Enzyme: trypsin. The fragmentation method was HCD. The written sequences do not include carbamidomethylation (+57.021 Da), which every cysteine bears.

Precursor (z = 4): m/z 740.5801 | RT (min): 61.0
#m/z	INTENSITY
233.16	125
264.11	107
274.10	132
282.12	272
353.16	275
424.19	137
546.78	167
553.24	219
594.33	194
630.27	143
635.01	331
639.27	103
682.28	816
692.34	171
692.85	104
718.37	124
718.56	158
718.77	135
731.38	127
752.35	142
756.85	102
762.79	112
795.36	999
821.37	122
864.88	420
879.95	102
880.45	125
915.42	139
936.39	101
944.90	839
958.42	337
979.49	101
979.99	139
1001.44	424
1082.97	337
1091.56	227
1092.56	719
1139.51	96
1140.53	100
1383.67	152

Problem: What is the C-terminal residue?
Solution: The residue is lysine (K).

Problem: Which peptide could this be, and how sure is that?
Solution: (+43.01)-THAAEELYLCSECGRCFTHSAAFAK (high)

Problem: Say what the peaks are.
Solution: 264.11 [b2-H2O], 282.12 [b2], 353.16 [b3], 424.19 [b4], 553.24 [b5], 594.33 [y6], 630.27 [y16+++], 682.28 [b6], 731.38 [y7], 756.85 [y13++], 795.36 [b7], 821.37 [y14++], 864.88 [y15++], 936.39 [y16-NH3++], 944.90 [y16++], 958.42 [b8], 979.49 [y9], 1001.44 [y17++], 1082.97 [y18++]

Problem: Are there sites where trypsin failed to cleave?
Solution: Yes: after R15 (1 in all).

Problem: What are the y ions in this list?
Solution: y6, y7, y9, y13, y14, y15, y16, y17 and y18.

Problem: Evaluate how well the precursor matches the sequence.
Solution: Against the calculated m/z of 740.5785, the error is +2.2 ppm.